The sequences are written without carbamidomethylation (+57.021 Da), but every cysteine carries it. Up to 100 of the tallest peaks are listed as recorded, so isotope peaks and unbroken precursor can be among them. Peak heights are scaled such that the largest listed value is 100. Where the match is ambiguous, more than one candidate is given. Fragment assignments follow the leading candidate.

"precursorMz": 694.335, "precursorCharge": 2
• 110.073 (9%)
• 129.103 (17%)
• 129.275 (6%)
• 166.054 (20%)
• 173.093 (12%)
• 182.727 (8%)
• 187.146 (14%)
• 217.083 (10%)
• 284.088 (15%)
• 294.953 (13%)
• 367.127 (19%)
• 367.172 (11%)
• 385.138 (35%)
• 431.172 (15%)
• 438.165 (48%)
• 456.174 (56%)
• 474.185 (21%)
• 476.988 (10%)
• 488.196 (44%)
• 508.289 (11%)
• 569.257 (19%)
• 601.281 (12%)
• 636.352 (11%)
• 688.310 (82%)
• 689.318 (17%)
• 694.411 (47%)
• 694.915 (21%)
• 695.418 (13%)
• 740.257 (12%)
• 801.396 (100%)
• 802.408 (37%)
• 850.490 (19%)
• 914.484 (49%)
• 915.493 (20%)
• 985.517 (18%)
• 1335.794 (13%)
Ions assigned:
- Imm-H, 110.073
- y1, 166.054
- y2-CH4SO, 173.093
- DT internal, 217.083
- b3-H2O, 284.088
- y4-CH4SO, 367.172
- b4-H2O, 385.138
- y4, 431.172
- b5-H2O, 456.174
- b5, 474.185
- y5, 488.196
- b6-H2O, 569.257
- y6, 601.281
- y7, 688.310
- y7 isotope, 689.318
- y8, 801.396
- y9, 914.484
- y9 isotope, 915.493
- y10, 985.517
Call: EGDTAILSLGHGAM(ox) (almost certain, 99%)
Modifications: oxidation on M14 | Elemental formula: C57H94N16O22S | Matched intensity: 64% | Bond coverage: 8 of 13 | Protein's organism: Homo sapiens | Order taken from the database: E1-T4, H11-A13

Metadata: organism=Homo sapiens. Peptides were fragmented with HCD.